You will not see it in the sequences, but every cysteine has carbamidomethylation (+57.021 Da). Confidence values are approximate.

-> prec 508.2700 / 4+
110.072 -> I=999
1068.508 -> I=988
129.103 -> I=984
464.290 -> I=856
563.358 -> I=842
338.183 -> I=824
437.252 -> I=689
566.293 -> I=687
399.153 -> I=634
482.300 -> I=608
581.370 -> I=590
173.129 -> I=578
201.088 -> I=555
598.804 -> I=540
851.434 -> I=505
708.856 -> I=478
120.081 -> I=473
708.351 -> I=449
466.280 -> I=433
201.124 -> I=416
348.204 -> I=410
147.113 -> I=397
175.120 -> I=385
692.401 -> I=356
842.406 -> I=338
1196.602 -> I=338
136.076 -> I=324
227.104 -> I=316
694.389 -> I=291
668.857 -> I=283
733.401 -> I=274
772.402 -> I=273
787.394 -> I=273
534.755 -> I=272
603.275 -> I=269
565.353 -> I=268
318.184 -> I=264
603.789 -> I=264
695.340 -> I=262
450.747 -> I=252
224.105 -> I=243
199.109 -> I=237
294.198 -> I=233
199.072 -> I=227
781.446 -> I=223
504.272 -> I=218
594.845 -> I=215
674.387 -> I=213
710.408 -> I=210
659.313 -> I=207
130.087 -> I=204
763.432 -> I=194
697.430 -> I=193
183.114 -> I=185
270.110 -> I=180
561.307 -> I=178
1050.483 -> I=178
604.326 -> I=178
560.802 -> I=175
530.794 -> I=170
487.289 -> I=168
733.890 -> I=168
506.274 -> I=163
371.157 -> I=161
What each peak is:
m/z 175.120: y(1)
m/z 338.183: y(2)
m/z 437.252: y(3)
m/z 566.293: y(4)
m/z 695.340: y(5)
m/z 842.406: y(6)
m/z 1068.508: y(8)
m/z 534.755: y(8)^2+
m/z 603.275: y(9)^2+
m/z 708.351: y(11)^2+
m/z 787.394: y(13)^2+
m/z 129.103: b(2)^2+
m/z 594.845: b(11)^2+
m/z 1050.483: y(8)-18
m/z 348.204: b(7)-17^2+
m/z 110.072: imm H
m/z 120.081: imm F
m/z 136.076: imm Y
m/z 708.856: y(11)^2+ iso1
Top hit: KKSLSAPLHPEFEEVYR - high, 90%
Modifications: none | Precursor mass error: -6.1 ppm | Order not fixed by the main ion series: S3-L4, S5-A6, P7-L8, P10-E11

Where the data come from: Sample species: Homo sapiens. Fragmented using HCD.